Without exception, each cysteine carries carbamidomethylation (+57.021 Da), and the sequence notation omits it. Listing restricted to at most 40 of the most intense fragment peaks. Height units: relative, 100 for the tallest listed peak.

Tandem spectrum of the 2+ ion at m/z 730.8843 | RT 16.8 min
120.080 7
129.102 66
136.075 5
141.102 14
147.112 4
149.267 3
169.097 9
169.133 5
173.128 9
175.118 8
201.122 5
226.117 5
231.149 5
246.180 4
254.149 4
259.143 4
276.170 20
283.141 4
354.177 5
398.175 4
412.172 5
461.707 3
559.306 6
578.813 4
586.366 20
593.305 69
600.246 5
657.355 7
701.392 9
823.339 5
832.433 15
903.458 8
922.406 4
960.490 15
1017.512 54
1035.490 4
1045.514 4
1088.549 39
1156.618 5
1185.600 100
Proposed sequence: FKPAGGAMDLNLAR
Estimated probability: 99%
Modifications: none
Chemical formula: C64H105N19O18S
Mass error: -4.5 ppm
Bond coverage: 9 of 13
Precursor neutral mass: 1459.754 Da
Peak assignments: 120.080 = Imm-F, 141.102 = int(PA-CO), 169.097 = int(PA), 175.118 = y1, 226.117 = int(PAG), 259.143 = b2-NH3, 276.170 = b2, 283.141 = int(PAGG), 354.177 = int(PAGGA), 586.366 = y5, 593.305 = y12 2+, 657.355 = y13 2+, 701.392 = y6, 832.433 = y7, 960.490 = y9, 1017.512 = y10, 1088.549 = y11, 1185.600 = y12

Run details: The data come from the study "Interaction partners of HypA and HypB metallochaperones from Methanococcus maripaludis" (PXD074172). The sample originates from Methanococcus maripaludis. Recorded for this sample: material: Strep-Tactin affinity-purified protein complexes. Protein digestion was performed with trypsin. The instrument in this experiment was Orbitrap Fusion Lumos.